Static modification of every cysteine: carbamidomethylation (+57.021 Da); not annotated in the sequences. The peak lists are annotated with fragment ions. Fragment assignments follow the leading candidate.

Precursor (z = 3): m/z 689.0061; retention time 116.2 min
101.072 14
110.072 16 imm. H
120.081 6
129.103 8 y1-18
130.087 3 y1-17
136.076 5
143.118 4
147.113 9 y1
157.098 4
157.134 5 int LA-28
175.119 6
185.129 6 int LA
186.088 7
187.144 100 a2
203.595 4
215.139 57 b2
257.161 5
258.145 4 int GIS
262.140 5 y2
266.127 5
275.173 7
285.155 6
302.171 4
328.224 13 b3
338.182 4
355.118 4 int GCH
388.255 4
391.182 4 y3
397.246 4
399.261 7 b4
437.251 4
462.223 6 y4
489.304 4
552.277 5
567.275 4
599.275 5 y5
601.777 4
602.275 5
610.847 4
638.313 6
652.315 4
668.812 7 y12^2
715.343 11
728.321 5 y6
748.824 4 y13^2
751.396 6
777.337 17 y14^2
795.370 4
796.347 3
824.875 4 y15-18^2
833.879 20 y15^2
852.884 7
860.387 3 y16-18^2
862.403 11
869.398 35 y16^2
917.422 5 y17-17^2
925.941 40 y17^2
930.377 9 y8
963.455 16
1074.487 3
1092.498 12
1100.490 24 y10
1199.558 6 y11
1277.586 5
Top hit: TLLALGCHVGISDEHAEDK
How sure: firm
PTMs: only the fixed ones | Molecular formula: C87H141N25O31S | Calculated monoisotopic mass: 2063.9946 Da | Intensity explained: 68% | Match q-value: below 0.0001 | Protein match: Ryanodine receptor 2 (RYR2, Q92736) | Measured neutral mass: 2063.996 Da
Likely also present: VGQETFYDVYR, 2+, precursor 688.83. Ions: b2 157.098, y1 175.119, b3 285.155, y2 338.182, y3 437.251, y4 552.277, y5 715.343, y7 963.455, y8 1092.498, y10 1277.586

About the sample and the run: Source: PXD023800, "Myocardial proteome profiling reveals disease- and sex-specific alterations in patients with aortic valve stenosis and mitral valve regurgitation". The biological material was derived from Homo sapiens. The sample: run type: pooled QC; method: Q Exactive HF-X, label-free data-dependent acquisition, unfractionated. Protein digestion was performed with trypsin. Fragmentation was carried out by HCD.